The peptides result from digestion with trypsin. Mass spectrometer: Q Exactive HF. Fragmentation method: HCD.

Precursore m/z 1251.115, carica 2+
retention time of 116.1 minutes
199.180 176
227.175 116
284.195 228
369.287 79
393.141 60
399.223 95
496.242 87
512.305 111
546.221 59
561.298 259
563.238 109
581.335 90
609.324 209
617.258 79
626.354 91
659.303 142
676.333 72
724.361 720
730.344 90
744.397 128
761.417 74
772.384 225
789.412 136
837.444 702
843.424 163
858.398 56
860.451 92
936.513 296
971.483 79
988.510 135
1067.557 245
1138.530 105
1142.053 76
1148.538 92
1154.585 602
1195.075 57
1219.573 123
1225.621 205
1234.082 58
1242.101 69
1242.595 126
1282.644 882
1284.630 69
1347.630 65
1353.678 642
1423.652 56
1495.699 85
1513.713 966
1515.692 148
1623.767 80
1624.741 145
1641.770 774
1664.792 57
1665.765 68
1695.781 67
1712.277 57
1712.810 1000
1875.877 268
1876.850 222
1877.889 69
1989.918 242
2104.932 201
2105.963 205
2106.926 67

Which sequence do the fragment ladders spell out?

Precursor m/z 1251.115 at 2+ works out to 2500.215 Da neutral mass.

Stepping through the y ions from the C-terminus, beginning from water plus a proton (19.018):
y 561.298: +542.280 = unidentified residues
y 724.361: +163.063 = Y
y 837.444: +113.083 = L/I
y 936.513: +99.069 = V
y 1067.557: +131.044 = M
y 1154.585: +87.028 = S
y 1225.621: +71.036 = A
y 1282.644: +57.023 = G
y 1353.678: +71.034 = A
y 1513.713: +160.035 = C(+57.02)
y 1641.770: +128.057 = Q
y 1712.810: +71.040 = A
y 1875.877: +163.067 = Y
y 1989.918: +114.041 = N
y 2104.932: +115.014 = D
End of the y ladder to MH+: 396.29 = unidentified residues

With a proton (1.007) as the starting point, the b ladder from the N-terminus reads:
b2 227.175: +226.168 = maybe L/I + L/I
b3 284.195: +57.020 = G
b5 512.305: +228.110 = a gap, perhaps D + L/I, or E + V, or M + P
b6 626.354: +114.049 = N
b7 789.412: +163.058 = Y
b8 860.451: +71.039 = A
b9 988.510: +128.059 = Q
b10 1148.538: +160.028 = C(+57.02)
b11 1219.573: +71.035 = A
b 1347.630: +128.057 = a gap, perhaps Q, or A + G

Given the precursor mass, the b ion at 284.195 and the y ion at 2104.932 break bonds that are 113.10 apart: L/I

So far the sequence reads [226.168]GLDNYAQC[Carbamidomethyl]AGASMVLY[542.280], with masses in place of the unread parts. Read L as L or I.

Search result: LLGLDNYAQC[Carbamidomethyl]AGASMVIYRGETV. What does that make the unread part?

LL weighs 226.168, for the gap of 226.168.
RGETV weighs 542.281, for the gap of 542.280.
Total: 2500.209 Da calculated, 2500.215 Da from the precursor.

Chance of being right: 99%
Fragment matches: a2 = 199.180; b2 = 227.175; b3 = 284.195; DNY internal = 393.141; LGLD internal = 399.223; b5 = 512.305; y5 = 561.298; b6-NH3 = 609.324; b6 = 626.354; y6 = 724.361; a7 = 761.417; b7-NH3 = 772.384; b7 = 789.412; y7 = 837.444; b8-NH3 = 843.424; b8 = 860.451; y8 = 936.513; b9-NH3 = 971.483; b9 = 988.510; y9 = 1067.557; b21++ = 1142.053; b10 = 1148.538; y10 = 1154.585; b11 = 1219.573; y11 = 1225.621; precursor-H2O++ = 1242.101; precursor-NH3++ = 1242.595; y12 = 1282.644; b13 = 1347.630; y13 = 1353.678; y14-H2O = 1495.699; y14 = 1513.713; y15-H2O = 1623.767; y15-NH3 = 1624.741; y15 = 1641.770; b16 = 1664.792; y16-NH3 = 1695.781; y16 = 1712.810; y17 = 1875.877; y18 = 1989.918; y19 = 2104.932